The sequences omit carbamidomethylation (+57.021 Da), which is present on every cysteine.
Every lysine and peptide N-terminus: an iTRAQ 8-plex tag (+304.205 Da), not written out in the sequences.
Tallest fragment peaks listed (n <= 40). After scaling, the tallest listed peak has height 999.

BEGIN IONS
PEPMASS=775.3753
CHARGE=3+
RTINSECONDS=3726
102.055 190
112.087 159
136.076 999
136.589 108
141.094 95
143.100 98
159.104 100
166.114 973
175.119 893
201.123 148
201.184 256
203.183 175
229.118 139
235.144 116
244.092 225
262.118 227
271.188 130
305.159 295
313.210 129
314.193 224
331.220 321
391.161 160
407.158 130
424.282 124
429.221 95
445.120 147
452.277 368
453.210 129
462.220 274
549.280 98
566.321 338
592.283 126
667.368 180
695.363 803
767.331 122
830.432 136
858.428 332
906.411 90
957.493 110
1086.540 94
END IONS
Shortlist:
1. FNEYVEVTDAQDYDRR, 99%
Modified residues: only the fixed ones
Calculated monoisotopic mass: 2323.1024 Da
Precursor mass error: +0.7 ppm
Bonds covered: 10 of 15
Order not shown by the fragments: V7-D9, A10-D12, Y13-D14
Ion assignments:
mz,ion
136.076,Imm-Y
166.114,y2^2
175.119,y1
695.363,b3
452.277,b1
566.321,b2
858.428,b4
331.220,y2
305.159,y4^2
462.220,y7^2
244.092,NE internal
314.193,y2-17
102.055,Imm-E
667.368,a3
112.087,Imm-R-17
201.123,VT internal
229.118,VE internal
830.432,a4
407.158,NEY internal
313.210,y2-18
453.210,y7-18^2
592.283,y4-17
424.282,a1
957.493,b5
429.221,y3-17
1086.540,b6
906.411,y7-17

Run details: Species of origin: Rattus rattus. Recorded for this sample: material: INS-1E insulinoma cells; strain: INS-1E. The digestion used trypsin. These are HCD spectra acquired on LTQ Orbitrap Velos.